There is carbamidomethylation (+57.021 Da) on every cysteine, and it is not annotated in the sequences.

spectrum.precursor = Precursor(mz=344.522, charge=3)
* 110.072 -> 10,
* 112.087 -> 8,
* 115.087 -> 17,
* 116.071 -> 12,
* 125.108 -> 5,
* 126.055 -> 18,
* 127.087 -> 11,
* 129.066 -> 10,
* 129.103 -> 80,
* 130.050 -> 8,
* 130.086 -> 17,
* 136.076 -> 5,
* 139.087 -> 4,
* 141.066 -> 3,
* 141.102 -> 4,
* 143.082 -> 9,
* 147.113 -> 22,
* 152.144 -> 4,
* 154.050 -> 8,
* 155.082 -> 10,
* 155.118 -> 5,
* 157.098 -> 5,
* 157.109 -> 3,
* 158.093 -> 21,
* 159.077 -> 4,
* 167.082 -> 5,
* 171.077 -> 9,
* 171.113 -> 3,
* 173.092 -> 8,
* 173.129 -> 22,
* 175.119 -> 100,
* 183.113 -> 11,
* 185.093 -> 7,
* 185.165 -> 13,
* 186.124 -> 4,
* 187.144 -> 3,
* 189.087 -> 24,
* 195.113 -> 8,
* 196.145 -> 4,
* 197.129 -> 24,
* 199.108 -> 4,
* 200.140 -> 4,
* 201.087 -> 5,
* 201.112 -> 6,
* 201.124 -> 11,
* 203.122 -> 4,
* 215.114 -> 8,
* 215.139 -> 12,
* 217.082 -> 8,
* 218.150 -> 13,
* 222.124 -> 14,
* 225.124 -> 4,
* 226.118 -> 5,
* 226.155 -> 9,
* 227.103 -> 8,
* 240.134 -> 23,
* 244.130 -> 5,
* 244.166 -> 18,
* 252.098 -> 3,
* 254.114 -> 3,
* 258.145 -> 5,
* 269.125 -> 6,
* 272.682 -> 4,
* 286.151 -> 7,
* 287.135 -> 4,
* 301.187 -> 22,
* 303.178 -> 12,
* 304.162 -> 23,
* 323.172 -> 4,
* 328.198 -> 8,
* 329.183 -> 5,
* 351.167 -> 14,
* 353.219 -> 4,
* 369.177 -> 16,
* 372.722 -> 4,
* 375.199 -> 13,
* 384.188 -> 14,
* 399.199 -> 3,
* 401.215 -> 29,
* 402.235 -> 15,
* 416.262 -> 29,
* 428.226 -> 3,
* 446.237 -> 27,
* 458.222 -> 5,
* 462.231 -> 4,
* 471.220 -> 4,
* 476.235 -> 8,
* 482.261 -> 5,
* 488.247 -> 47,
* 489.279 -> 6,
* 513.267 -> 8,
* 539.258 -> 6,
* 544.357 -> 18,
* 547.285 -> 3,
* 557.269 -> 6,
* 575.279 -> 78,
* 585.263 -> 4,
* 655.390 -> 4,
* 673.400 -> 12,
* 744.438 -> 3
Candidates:
* SEAAEKLQR (confidence 0.99)
PTMs: none
Chemical formula: C42H74N14O16
Calculated mass: 1030.5407 Da
Backbone bonds with an ion: 7 of 8
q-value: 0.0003
From protein: Myosin-14 (Myh14, Q6URW6)
Location: 1297-1305
Neutral mass: 1030.544 Da
Stretches of unproven order: S1-E2
Peak labels:
- y1, 175.119
- y3, 416.262
- a2, 189.087
- y1-NH3, 158.093
- y4, 544.357
- y5, 673.400
- y2, 303.178
- y5-H2O^2, 328.198
- b2, 217.082
- R-NH3 immonium, 112.087
- y2-NH3, 286.151
- internal AEK, 329.183
- y4^2, 272.682
- y6^2, 372.722
- y5-H2O, 655.390
- y1-H2O, 157.109
- y6, 744.438

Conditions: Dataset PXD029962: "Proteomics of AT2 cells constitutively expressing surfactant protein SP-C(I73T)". Species sampled: Mus musculus. Sample details: strain: C57BL/6J; material: isolated lung alveolar type 2 cells; genotype: Sftpc I73T knock-in (I73T/CreERT). The proteins had been digested by trypsin. Instrument used: Q Exactive HF. Fragmentation used: HCD.